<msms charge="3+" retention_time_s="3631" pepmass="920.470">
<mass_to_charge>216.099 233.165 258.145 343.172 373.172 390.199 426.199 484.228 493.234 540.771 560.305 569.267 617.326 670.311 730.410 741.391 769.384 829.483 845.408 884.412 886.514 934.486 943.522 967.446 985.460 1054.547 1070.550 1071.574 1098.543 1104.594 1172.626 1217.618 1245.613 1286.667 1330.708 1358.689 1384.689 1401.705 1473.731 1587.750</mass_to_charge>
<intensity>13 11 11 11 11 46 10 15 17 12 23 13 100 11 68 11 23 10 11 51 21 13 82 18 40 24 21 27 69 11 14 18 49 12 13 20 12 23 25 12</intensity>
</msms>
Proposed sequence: GREPETVDTLFLDNTQGGVIGGINEK
Posterior probability: 0.99
Competing matches: -
Mods: none
Chemical formula: C118H191N33O43
Observed mass: 2758.388 Da
Residues the ladder does not order: G1-E3, P4-E5, G22-I23, N24-K26
Matched peaks: int NT (216.099); y2-H2O (258.145); b3 (343.172); y3-NH3 (373.172); y3 (390.199); b9-H2O^2 (484.228); b9^2 (493.234); b10-H2O^2 (540.771); y5 (560.305); b5 (569.267); y6 (617.326); b6 (670.311); y7 (730.410); a7 (741.391); b7 (769.384); y8 (829.483); b8 (884.412); y10 (943.522); b9-H2O (967.446); b9 (985.460); y11-NH3 (1054.547); a10 (1070.550); y11 (1071.574); b10 (1098.543); y12 (1172.626); a11 (1217.618); b11 (1245.613); y13 (1286.667); a12 (1330.708); b12 (1358.689); y14 (1401.705); b13 (1473.731); b14 (1587.750)

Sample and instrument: Proteins were digested with trypsin. Precursors were fragmented using HCD.